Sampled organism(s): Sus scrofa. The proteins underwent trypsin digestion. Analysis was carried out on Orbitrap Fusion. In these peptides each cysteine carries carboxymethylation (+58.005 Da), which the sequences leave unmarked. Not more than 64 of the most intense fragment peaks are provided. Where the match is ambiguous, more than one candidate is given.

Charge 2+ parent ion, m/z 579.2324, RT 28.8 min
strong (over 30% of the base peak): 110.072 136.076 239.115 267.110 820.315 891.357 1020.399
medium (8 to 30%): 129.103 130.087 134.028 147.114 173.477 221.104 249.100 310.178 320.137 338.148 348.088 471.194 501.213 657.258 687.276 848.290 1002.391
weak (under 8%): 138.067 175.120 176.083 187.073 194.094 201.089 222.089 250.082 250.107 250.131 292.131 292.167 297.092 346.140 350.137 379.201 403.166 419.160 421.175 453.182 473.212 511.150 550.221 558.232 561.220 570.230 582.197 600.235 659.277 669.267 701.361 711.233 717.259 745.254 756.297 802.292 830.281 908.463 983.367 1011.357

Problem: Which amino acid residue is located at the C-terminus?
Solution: Lysine (K).

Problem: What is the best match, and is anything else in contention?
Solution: HEAYGECYK
P(correct): 0.99

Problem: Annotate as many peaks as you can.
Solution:
m/z 110.072: H immonium
m/z 129.103: y1-H2O
m/z 130.087: y1-NH3
m/z 136.076: Y immonium
m/z 147.114: y1
m/z 187.073: int GE
m/z 201.089: int EA
m/z 239.115: a2
m/z 249.100: b2-H2O
m/z 267.110: b2
m/z 292.131: int AYG
m/z 292.167: y2-H2O
m/z 310.178: y2
m/z 320.137: b3-H2O
m/z 338.148: b3
m/z 348.088: int GEC
m/z 350.137: int YGE
m/z 421.175: int EAYG
m/z 453.182: y3-H2O
m/z 471.194: y3
m/z 501.213: b4
m/z 511.150: int YGEC
m/z 558.232: b5
m/z 570.230: precursor-H2O++
m/z 600.235: y4
m/z 657.258: y5
m/z 659.277: a6
m/z 669.267: b6-H2O
m/z 687.276: b6
m/z 820.315: y6
m/z 830.281: b7-H2O
m/z 848.290: b7
m/z 891.357: y7
m/z 983.367: a8
m/z 1002.391: y8-H2O
m/z 1011.357: b8
m/z 1020.399: y8

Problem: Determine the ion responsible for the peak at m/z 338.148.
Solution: The peak at m/z 338.148 is assigned to b3, which represents the first 3 residues (HEA), charge 1+.

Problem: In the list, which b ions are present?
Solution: b2, b3, b4, b5, b6, b7 and b8.

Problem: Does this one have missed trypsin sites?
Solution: None.